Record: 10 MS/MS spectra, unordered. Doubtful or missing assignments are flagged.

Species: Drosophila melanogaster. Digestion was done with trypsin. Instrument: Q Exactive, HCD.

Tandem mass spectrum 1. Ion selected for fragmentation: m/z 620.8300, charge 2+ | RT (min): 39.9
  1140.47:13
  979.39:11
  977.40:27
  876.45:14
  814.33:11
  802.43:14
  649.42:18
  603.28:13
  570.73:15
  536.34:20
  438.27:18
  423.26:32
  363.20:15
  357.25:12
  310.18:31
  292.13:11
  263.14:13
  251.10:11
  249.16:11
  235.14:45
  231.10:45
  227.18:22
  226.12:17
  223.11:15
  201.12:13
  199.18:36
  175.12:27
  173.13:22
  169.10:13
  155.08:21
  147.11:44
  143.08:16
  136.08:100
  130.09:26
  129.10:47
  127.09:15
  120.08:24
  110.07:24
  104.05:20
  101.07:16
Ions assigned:
147.11 y1+
357.25 y3+
802.43 y8+
155.08 b2+
226.12 b3+
129.10 y1-H2O+
130.09 y1-NH3+
127.09 a2+
Putative IDs:
#1 GPANVAN[+0.9840]TASPLK | 0.65

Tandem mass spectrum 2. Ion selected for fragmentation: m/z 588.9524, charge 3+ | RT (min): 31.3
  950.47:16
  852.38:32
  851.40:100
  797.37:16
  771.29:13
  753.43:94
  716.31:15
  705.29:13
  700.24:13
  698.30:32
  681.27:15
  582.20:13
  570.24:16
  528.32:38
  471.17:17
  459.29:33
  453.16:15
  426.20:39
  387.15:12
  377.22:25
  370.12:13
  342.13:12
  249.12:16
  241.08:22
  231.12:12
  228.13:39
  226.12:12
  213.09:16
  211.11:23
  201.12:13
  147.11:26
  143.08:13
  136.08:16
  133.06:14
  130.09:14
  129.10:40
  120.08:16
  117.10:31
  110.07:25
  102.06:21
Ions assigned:
147.11 y1+
459.29 y4+
851.40 y7+
426.20 y7++
950.47 y8+
228.13 b2+
716.31 b6+
129.10 y1-H2O+
130.09 y1-NH3+
528.32 y5-H3PO4+
753.43 y7-H3PO4+
377.22 y7-H3PO4++
211.11 b2-NH3+
698.30 b6-H2O+
797.37 b7-H2O+
201.12 internal TV
226.12 internal PQ
387.15 internal QEE
705.29 internal PQS[+79.9663]PSK
102.06 immonium E
Putative IDs:
#1 VQEEETVVPQS[+79.9663]PSKK | 0.95
Formula: C72H122N19O30P
Source protein: DNA-binding protein modulo (mod, P13469)
Protein positions: 32-46

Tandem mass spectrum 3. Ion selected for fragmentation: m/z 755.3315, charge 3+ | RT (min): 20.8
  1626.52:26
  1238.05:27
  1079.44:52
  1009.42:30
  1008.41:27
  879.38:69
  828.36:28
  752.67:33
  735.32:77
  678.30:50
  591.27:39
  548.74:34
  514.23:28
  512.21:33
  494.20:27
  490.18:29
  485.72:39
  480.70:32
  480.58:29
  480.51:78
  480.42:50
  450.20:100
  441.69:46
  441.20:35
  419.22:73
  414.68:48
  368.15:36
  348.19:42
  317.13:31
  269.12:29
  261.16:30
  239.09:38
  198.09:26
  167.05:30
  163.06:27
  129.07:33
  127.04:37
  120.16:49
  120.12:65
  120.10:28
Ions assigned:
261.16 y2+
348.19 y3+
419.22 y4+
591.27 y6+
678.30 y7+
735.32 y8+
879.38 y10+
1008.41 y11+
1079.44 y12+
828.36 b9+
368.15 b3-NH3+
512.21 b5-NH3+
Putative IDs:
#1 QQQGSAGGNAAGSAAEGSGSGN[+0.9840]ASNK | 0.90
Formula: C85H138N32O41
Source protein: Coatomer subunit beta (betaCOP, P45437)
Protein positions: 502-527

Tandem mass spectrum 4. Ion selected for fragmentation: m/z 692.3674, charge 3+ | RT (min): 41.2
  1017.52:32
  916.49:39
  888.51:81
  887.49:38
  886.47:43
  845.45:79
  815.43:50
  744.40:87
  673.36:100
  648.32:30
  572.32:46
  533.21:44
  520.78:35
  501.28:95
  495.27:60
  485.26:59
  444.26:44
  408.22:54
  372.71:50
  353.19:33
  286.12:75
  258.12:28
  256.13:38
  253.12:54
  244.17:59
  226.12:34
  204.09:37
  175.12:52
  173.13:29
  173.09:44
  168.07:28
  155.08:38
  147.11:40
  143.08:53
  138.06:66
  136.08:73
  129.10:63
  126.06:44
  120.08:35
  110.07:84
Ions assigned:
175.12 y1+
444.26 y4+
501.28 y5+
572.32 y6+
673.36 y7+
744.40 y8+
372.71 y8++
845.45 y9+
916.49 y10+
815.43 b9+
408.22 b9++
886.47 b10+
485.26 b11-H2O++
520.78 b12-H2O++
143.08 internal AA
155.08 internal GP
173.09 internal TA
226.12 internal AGP
Putative IDs:
#1 R[+14.0157]TGSVTAAGATATATATAGPATR | 0.75

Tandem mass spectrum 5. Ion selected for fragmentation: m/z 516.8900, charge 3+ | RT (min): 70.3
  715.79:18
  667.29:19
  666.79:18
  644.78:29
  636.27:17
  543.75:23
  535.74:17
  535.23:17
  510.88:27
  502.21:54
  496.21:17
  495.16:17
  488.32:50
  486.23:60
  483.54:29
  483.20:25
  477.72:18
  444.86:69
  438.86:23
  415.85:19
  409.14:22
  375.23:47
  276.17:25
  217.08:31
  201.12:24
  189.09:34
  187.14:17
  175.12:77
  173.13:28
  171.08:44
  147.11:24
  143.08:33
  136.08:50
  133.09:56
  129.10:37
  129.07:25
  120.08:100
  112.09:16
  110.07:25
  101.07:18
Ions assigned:
175.12 y1+
276.17 y2+
375.23 y3+
488.32 y4+
415.85 y10+++
666.79 y11++
444.86 y11+++
217.08 b2+
715.79 y12-NH3++
189.09 a2+
510.88 p-H2O+++
112.09 immonium R-NH3
120.08 immonium F
667.29 y11++ M+1
Putative IDs:
#1 TDSDDFVNELVTR + a potassium ion in place of a proton (+37.956 Da) (site open) | 0.40

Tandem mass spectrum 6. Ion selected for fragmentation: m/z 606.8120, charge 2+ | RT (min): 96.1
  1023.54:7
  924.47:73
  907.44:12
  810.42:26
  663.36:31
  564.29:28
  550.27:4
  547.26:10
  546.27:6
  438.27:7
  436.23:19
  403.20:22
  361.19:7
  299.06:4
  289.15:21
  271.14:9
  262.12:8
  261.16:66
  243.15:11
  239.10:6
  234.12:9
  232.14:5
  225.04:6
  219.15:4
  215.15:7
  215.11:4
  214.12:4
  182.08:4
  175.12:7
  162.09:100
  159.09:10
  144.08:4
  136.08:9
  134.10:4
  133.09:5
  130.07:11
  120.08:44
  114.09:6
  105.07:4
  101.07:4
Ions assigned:
175.12 y1+
232.14 y2+
436.23 y4+
564.29 y5+
663.36 y6+
810.42 y7+
924.47 y8+
1023.54 y9+
289.15 b2+
403.20 b3+
550.27 b4+
215.11 y2-NH3+
547.26 y5-NH3+
907.44 y8-NH3+
271.14 b2-H2O+
162.09 a1+
261.16 a2+
214.12 internal VN
234.12 internal NF-CO
262.12 internal NF
361.19 internal VNF
101.07 immonium Q
120.08 immonium F
Putative IDs:
#1 [+42.0106]-FVNFVQGFGR | 0.85
Formula: C58H81N15O14
Source protein: RH08962p (RpS30, Q7JYY0)
Protein positions: 129-138

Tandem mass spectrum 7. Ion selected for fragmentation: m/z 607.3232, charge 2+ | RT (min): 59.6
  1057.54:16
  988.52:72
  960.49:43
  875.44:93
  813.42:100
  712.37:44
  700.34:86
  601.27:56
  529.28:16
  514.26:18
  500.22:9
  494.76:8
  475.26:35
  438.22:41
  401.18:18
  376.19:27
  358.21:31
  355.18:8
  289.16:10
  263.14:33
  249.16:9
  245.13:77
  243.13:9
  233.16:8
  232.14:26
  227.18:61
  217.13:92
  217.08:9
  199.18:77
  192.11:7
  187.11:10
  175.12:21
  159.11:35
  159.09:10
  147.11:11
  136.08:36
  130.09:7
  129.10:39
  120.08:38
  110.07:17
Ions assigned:
175.12 y1+
232.14 y2+
500.22 y4+
601.27 y5+
700.34 y6+
813.42 y7+
960.49 y8+
1057.54 y9+
529.28 y9++
129.10 a2+
358.21 internal PFL
110.07 immonium H
120.08 immonium F
Putative IDs:
#1 GVPFLVTH[+15.9949]DGR | 0.75

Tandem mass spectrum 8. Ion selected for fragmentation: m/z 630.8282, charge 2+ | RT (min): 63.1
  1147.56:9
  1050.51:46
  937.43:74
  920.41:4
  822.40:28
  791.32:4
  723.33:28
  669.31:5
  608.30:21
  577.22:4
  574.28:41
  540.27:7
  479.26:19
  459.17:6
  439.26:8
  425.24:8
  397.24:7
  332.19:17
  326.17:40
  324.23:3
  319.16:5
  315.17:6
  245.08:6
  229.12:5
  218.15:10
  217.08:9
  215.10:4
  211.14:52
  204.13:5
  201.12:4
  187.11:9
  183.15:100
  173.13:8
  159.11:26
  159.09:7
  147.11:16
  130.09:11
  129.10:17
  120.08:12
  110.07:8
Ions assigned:
147.11 y1+
218.15 y2+
332.19 y3+
479.26 y4+
608.30 y5+
723.33 y6+
822.40 y7+
937.43 y8+
1050.51 y9+
1147.56 y10+
574.28 y10++
211.14 b2+
324.23 b3+
439.26 b4+
129.10 y1-H2O+
130.09 y1-NH3+
201.12 y2-NH3+
315.17 y3-NH3+
920.41 y8-NH3+
183.15 a2+
187.11 internal DV-CO
215.10 internal DV
217.08 internal DE-CO
229.12 internal LD
245.08 internal DE
326.17 internal PLD
425.24 internal PLDV
459.17 internal DVDE
540.27 internal PLDVD
669.31 internal PLDVDE
120.08 immonium F
Putative IDs:
#1 LPLDVDEFNAK | 0.75

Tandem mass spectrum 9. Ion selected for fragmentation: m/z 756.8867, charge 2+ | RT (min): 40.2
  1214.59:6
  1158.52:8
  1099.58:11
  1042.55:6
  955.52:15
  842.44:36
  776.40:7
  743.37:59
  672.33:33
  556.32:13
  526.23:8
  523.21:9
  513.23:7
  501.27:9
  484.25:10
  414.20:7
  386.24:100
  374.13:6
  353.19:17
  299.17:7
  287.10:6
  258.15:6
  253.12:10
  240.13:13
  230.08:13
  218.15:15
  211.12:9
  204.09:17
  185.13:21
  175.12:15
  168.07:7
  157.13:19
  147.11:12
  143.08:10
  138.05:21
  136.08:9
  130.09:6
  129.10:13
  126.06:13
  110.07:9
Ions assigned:
147.11 y1+
218.15 y2+
386.24 y4+
501.27 y5+
672.33 y7+
743.37 y8+
842.44 y9+
955.52 y10+
1042.55 y11+
1099.58 y12+
1214.59 y13+
185.13 b2+
299.17 b3+
414.20 b4+
129.10 y1-H2O+
130.09 y1-NH3+
157.13 a2+
143.08 internal AA
230.08 internal ND
240.13 internal PAA
258.15 internal GSL
287.10 internal NDG
374.13 internal NDGS
Putative IDs:
#1 LANDGSLVAGNDPAAK | 0.99
Formula: C63H105N19O24
Source protein: Large subunit GTPase 1 homolog (Ns3, Q9W590)
Protein positions: 568-583

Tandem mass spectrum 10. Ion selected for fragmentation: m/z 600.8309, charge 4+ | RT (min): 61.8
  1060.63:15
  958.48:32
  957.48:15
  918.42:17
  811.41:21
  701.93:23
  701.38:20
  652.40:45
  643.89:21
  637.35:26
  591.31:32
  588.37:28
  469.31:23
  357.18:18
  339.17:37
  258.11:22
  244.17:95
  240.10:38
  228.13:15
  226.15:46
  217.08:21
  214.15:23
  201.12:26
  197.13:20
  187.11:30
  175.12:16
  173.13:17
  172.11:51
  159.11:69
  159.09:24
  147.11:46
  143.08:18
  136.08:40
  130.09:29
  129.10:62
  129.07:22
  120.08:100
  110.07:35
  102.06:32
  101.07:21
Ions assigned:
147.11 y1+
244.17 y2+
469.31 y4+
637.35 y11++
701.38 y12++
258.11 b2+
357.18 b3+
129.10 y1-H2O+
130.09 y1-NH3+
226.15 y2-H2O+
588.37 y11-H3PO4++
652.40 y12-H3PO4++
701.93 y13-H3PO4++
240.10 b2-H2O+
339.17 b3-H2O+
102.06 a1+
101.07 immonium Q
Putative IDs:
#1 EQVLTTEVVQSVVRPVS[+79.9663]PKPK | 0.60
#2 EQVLTTEVVQS[+79.9663]VVRPVSPKPK | 0.20
The fragments leave the site open.